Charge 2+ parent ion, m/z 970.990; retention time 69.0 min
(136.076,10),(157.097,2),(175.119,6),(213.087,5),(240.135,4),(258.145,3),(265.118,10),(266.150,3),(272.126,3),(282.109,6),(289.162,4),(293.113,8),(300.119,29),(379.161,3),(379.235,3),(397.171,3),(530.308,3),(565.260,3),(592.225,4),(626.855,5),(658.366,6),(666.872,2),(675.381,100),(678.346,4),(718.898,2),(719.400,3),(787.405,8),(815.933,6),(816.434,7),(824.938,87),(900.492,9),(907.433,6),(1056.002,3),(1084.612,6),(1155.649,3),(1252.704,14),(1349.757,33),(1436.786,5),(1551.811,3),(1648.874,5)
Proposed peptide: YEPN[+0.9840]SPPALALEQQINR, 99%
Chemical formula: C85H133N23O29
Intensity explained: 93%
Bond coverage: 13 of 16
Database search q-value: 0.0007
Protein: Photosystem I reaction center subunit III (psaF, D1J7A8)
Location: 88-104
Protein's organism: Ectocarpus siliculosus
Neutral mass: 1939.965 Da
Order not fixed by the main ion series: Y1-E2, L9-A10, Q14-I15
Assigned peaks: {"Y immonium": 136.076, "y1": 175.119, "internal PN[+0.9840]": 213.087, "a2": 265.118, "internal PPA": 266.150, "internal PN[+0.9840]S-18": 282.109, "y2": 289.162, "b2": 293.113, "internal PN[+0.9840]S": 300.119, "internal PPAL": 379.235, "internal PN[+0.9840]SP": 397.171, "y4": 530.308, "internal PN[+0.9840]SPPA": 565.260, "b5": 592.225, "y11(2+)": 626.855, "y5": 658.366, "y12-17(2+)": 666.872, "y12(2+)": 675.381, "y13(2+)": 718.898, "y13(2+) isotope": 719.400, "y6": 787.405, "y15-18(2+)": 815.933, "y15-18(2+) isotope": 816.434, "y15(2+)": 824.938, "y7": 900.492, "y9": 1084.612, "y10": 1155.649, "y11": 1252.704, "y12": 1349.757, "y13": 1436.786, "y14": 1551.811, "y15": 1648.874}

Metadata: The biological source of the sample is Ectocarpus siliculosus. Proteolysis: trypsin. Peptides were fragmented with HCD and the spectra were recorded on Q Exactive HF-X.